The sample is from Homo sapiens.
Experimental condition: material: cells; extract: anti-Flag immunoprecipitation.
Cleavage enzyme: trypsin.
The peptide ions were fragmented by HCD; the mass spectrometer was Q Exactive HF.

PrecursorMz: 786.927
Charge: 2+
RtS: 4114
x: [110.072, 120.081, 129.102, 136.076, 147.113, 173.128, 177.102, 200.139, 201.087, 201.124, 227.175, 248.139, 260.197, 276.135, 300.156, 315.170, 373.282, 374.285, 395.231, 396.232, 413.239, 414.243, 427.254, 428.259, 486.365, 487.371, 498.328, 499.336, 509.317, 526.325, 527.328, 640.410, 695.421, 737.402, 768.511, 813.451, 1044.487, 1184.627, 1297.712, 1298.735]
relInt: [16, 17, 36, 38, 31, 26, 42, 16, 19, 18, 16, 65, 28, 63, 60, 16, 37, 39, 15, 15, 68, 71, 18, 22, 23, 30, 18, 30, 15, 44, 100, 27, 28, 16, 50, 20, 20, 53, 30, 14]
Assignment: (+57.02)-FAIGSQVSEHSIIK
ID confidence: less likely
Observed mass: 1571.839 Da
Assignments: {"248.139": "a2", "276.135": "b2", "1184.627": "y11", "177.102": "a1", "373.282": "y3", "129.102": "y1-H2O", "147.113": "y1", "1297.712": "y12", "260.197": "y2", "813.451": "y7", "120.081": "immonium F", "110.072": "immonium H"}